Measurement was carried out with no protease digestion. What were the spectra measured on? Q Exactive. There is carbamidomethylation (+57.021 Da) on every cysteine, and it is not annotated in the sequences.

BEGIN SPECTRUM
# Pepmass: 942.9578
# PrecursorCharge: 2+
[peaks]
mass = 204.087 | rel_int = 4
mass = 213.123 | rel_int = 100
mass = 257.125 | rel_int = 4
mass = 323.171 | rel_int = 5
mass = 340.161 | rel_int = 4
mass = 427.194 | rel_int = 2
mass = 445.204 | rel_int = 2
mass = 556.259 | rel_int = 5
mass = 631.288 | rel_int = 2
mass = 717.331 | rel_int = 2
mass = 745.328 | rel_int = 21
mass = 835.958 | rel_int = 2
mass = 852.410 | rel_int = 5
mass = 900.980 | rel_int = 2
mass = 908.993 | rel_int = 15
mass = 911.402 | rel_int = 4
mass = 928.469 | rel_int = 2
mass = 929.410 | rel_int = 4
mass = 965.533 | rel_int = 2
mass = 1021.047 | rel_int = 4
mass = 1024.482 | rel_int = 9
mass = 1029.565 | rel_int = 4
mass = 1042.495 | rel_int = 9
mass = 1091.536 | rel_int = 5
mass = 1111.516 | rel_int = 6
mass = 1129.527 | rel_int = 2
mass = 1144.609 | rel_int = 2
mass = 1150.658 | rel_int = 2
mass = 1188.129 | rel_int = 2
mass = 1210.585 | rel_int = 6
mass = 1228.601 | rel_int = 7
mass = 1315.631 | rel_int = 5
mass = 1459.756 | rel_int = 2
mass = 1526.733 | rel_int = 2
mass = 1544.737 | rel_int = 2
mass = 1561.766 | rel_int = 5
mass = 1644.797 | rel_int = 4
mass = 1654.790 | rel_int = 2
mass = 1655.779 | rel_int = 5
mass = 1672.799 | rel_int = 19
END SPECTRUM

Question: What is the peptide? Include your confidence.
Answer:
  TTHSFGNPSISVSTQQPP [0.99]

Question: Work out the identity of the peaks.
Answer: y2 213.123, b3 340.161, b4 427.194, b6 631.288, b7 745.328, b9 929.410, b10 1042.495, b11 1129.527, b12 1228.601, b13 1315.631, b15 1544.737, b16 1672.799, y3-H2O 323.171, b5-H2O 556.259, b9-H2O 911.402, b10-H2O 1024.482, b11-H2O 1111.516, b12-H2O 1210.585, b15-H2O 1526.733, b16-H2O 1654.790, b16-NH3 1655.779, a7 717.331, a16 1644.797, int QQ 257.125, int STQQ 445.204

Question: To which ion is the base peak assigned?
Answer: What appears at m/z 213.123 is y2, namely the last 2 residues (PP), charge 1+.